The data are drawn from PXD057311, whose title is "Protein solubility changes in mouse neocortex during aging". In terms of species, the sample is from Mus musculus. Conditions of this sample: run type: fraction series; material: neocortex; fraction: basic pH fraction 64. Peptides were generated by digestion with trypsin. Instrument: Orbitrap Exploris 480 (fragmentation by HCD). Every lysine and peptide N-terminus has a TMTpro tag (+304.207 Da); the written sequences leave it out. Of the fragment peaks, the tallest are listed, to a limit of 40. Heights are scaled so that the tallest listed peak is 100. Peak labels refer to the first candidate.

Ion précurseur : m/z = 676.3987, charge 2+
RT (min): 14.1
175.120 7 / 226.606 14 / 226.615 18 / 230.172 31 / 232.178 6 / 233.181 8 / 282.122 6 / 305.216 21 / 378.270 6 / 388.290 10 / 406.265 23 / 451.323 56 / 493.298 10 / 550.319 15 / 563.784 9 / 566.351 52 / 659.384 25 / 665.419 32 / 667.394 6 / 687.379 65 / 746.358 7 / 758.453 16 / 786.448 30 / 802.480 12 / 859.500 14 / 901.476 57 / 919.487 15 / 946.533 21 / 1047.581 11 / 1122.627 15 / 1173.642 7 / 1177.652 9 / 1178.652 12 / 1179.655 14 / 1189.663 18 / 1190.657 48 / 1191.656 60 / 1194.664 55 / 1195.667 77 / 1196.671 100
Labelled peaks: {"y1": 451.32, "y2": 566.35, "y3": 665.42, "y4": 802.48, "y5": 859.50, "y6": 946.53, "b1": 406.27, "b2": 493.30, "b3": 550.32, "b4": 687.38, "b5": 786.45, "b6": 901.48, "a1": 378.27, "a4": 659.38, "a5": 758.45, "parent-H2O 2+": 667.39, "int SGH": 282.12, "whole tag": 305.22}
Best hit: TSGHVDK
ID confidence: 99%
Modifications: only the fixed ones
Formula: C46[13C]14H100N12[15N]4O18
Theoretical neutral mass: 1350.7753 Da
Cleavages seen: 6 of 6
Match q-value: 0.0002
From protein: Glycine--tRNA ligase (Gars1, Q9CZD3)
Position in protein: 181-187
Precursor neutral mass: 1350.783 Da